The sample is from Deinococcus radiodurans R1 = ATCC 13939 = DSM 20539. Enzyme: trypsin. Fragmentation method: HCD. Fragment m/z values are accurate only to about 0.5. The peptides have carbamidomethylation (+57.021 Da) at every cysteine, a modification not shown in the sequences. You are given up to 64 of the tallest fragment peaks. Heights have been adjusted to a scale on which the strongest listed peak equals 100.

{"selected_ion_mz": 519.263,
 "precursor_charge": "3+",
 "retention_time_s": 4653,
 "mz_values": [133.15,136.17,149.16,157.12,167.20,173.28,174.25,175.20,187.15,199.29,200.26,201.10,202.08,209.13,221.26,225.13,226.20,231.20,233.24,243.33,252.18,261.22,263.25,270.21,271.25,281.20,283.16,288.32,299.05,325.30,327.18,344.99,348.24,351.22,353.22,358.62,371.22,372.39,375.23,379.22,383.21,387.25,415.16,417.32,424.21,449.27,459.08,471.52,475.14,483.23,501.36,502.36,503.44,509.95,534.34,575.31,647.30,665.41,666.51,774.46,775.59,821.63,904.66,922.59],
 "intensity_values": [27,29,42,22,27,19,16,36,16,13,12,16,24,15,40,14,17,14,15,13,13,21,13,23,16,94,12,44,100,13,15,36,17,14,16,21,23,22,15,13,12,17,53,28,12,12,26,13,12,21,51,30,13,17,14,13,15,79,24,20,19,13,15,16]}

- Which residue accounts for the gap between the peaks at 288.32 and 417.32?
  Gap: 129.00 | Match: glutamate (E) | Residue mass: 129.04

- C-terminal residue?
  R, that is, arginine.

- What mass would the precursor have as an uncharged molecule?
  1554.767 Da; that is (m/z − 1.00728) times 3.

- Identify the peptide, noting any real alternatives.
  SNPATYTGVFTEIR
Probability correct: 99%

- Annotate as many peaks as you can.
  299.05 = b3+; 281.20 = b3-H2O+; 665.41 = y5+; 501.36 = y4-NH3+; 288.32 = y2+; 175.20 = y1+; 136.17 = imm Y; 417.32 = y3+; 666.51 = y5+ M+1; 202.08 = b2+; 270.21 = y2-H2O+; 157.12 = y1-H2O+; 922.59 = y8+; 353.22 = b4-NH3+; 209.13 = y3++; 821.63 = y7+

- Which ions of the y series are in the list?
  y1, y2, y3, y5, y7 and y8.